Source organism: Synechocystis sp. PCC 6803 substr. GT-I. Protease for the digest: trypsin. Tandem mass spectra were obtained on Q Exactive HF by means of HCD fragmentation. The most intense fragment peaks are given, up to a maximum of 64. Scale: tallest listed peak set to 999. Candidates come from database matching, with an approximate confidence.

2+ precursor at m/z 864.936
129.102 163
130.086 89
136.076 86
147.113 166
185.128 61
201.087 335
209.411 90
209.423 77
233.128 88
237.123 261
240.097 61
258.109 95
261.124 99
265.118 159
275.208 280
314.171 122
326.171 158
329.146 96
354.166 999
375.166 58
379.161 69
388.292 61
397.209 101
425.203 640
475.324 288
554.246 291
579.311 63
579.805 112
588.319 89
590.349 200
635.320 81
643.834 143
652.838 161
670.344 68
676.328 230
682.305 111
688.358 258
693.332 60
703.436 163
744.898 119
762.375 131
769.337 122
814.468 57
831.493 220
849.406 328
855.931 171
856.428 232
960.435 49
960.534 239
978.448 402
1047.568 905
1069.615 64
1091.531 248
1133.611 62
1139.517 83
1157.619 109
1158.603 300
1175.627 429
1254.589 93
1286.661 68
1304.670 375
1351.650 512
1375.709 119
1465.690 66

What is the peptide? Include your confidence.
[Gln->pyro-Glu]-QELAEQSEQLDSIKK
Posterior probability: 99%

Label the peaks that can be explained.
m/z 129.102: y1-H2O
m/z 130.086: y1-NH3
m/z 147.113: y1
m/z 185.128: internal LA
m/z 201.087: internal AE
m/z 240.097: internal EQ-H2O
m/z 258.109: internal EQ
m/z 275.208: y2
m/z 314.171: internal ELA
m/z 326.171: a3
m/z 329.146: internal AEQ
m/z 354.166: b3
m/z 388.292: y3
m/z 397.209: a4
m/z 425.203: b4
m/z 475.324: y4
m/z 554.246: b5
m/z 579.311: y10-H2O^2
m/z 579.805: y10-NH3^2
m/z 588.319: y10^2
m/z 590.349: y5
m/z 643.834: y11-H2O^2
m/z 652.838: y11^2
m/z 682.305: b6
m/z 688.358: y12^2
m/z 703.436: y6
m/z 744.898: y13^2
m/z 769.337: b7
m/z 814.468: y7-NH3
m/z 831.493: y7
m/z 855.931: precursor-H2O^2
m/z 856.428: precursor-NH3^2
m/z 960.534: y8
m/z 1047.568: y9
m/z 1139.517: b10
m/z 1157.619: y10-H2O
m/z 1158.603: y10-NH3
m/z 1175.627: y10
m/z 1286.661: y11-H2O
m/z 1304.670: y11
m/z 1375.709: y12
Likely also present: TYNPYLESGDSGALSR, 2+, precursor 865.41. Ions: b2 265.118, b3 379.161, y8 762.375, y9 849.406, y10 978.448, y11 1091.531, y12 1254.589, y13 1351.650, y14 1465.690